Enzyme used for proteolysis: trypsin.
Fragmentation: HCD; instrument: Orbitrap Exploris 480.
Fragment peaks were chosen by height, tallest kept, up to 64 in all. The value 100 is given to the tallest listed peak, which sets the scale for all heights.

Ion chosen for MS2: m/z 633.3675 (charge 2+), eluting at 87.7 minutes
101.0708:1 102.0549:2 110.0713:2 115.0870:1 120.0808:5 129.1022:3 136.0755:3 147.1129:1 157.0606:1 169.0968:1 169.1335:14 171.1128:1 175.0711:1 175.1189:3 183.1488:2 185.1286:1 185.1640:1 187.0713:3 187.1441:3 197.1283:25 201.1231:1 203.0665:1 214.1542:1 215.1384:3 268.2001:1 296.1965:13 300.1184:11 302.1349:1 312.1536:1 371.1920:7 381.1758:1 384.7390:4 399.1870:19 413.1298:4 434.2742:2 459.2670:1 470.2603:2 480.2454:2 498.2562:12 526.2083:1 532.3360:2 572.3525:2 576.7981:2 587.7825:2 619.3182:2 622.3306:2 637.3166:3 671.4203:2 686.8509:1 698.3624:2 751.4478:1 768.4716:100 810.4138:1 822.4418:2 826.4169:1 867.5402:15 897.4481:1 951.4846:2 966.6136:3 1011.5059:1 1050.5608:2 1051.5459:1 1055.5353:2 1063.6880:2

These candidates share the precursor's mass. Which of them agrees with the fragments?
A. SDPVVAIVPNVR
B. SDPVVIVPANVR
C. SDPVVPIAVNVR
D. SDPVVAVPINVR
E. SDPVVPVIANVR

E
Match counts for b and y ions: 11 for A, 12 for B, 12 for C, 11 for D and 14 for E.

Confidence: 0.99
Marked peaks: [(768.4716, "y7"), (197.1283, "int PV"), (399.1870, "b4"), (867.5402, "y8"), (169.1335, "int PV-CO"), (296.1965, "int PVV"), (498.2562, "b5"), (300.1184, "b3"), (371.1920, "a4"), (384.7390, "y7++"), (966.6136, "y9"), (175.1189, "y1"), (572.3525, "y5"), (470.2603, "a5"), (434.2742, "y8++"), (480.2454, "b5-H2O"), (532.3360, "y10++"), (671.4203, "y6"), (203.0665, "b2"), (459.2670, "y4"), (751.4478, "y7-NH3"), (312.1536, "int DPV"), (381.1758, "b4-H2O"), (175.0711, "a2"), (185.1286, "int IA")]